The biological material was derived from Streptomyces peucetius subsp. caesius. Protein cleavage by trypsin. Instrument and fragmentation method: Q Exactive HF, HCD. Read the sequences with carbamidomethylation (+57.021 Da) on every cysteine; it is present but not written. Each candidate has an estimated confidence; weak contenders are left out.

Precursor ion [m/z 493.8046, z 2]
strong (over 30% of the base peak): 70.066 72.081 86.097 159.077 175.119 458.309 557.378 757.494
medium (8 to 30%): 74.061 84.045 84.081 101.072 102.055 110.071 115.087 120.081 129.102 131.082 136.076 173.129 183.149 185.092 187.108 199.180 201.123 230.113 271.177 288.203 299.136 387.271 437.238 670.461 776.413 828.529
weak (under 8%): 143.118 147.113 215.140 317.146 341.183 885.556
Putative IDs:
#1 TGASIVAVLR, 99%
Molecular formula: C43H79N13O13 | Calculated monoisotopic mass: 985.5920 Da | Share of listed intensity explained: 70% | From protein: Potassium transporter TrkA (OGH68_29695, A0ABY6IH31) | Protein positions: 113-122 | Protein's organism: Streptomyces peucetius
Matched peaks:
- 86.097: imm L/I
- 159.077: b2
- 557.378: y5
- 458.309: y4
- 72.081: imm V
- 757.494: y7
- 175.119: y1
- 670.461: y6
- 131.082: a2
- 74.061: a1
- 230.113: b3
- 299.136: b4-18
- 173.129: int SI-28
- 201.123: int SI
- 828.529: y8
- 387.271: y3
- 288.203: y2
- 271.177: y2-17
- 885.556: y9
- 317.146: b4